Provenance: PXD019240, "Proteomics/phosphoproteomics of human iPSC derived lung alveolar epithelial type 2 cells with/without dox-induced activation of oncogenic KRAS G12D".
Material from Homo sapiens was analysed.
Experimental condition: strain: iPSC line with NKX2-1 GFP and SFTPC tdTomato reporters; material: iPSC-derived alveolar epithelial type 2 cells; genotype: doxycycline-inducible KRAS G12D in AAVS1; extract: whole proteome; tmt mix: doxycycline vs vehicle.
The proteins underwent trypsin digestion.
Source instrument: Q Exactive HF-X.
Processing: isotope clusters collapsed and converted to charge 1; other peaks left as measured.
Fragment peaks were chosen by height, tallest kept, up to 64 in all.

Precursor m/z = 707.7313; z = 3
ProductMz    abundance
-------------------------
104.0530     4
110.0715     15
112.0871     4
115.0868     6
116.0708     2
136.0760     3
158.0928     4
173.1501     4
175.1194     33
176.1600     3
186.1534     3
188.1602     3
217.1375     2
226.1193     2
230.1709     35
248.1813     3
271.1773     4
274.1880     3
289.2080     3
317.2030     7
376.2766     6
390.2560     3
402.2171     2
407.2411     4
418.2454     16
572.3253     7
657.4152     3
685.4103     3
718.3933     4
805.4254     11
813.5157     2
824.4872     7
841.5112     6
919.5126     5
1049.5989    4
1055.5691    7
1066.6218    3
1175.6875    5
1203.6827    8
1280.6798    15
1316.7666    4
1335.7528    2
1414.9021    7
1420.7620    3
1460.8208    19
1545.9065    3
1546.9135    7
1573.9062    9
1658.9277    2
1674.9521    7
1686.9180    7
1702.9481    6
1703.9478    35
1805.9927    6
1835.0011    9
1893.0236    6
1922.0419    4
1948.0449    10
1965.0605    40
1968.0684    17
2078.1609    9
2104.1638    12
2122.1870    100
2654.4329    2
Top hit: [TMT6plex]-STPGLRPQHLSGLEMIR
Est. probability: 0.99
Other contenders: none in contention
Theoretical neutral mass: 2120.1727 Da; Precursor error: -0.3 ppm; Explained intensity: 49%; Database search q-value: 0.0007; Protein's organism: Homo sapiens; Residues whose order the peaks leave open: P3-G4, P7-Q8, M15-I16
Assigned peaks: 104.0530 imm. M, 110.0715 imm. H, 112.0871 imm. R-NH3, 158.0928 y1-NH3, 175.1194 y1, 226.1193 int. PQ, 230.1709 tag ion, 271.1773 y2-NH3, 289.2080 a1, 317.2030 b1, 390.2560 a2, 402.2171 y3-NH3, 572.3253 b4, 657.4152 a5, 685.4103 b5, 718.3933 y6, 805.4254 y7, 813.5157 a6, 824.4872 b6-NH3, 841.5112 b6, 1049.5989 b8-NH3, 1055.5691 y9, 1066.6218 b8, 1175.6875 a9, 1203.6827 b9, 1280.6798 y11, 1316.7666 b10, 1460.8208 b12, 1545.9065 a13, 1573.9062 b13, 1674.9521 a14, 1686.9180 y15-NH3, 1702.9481 b14, 1703.9478 y15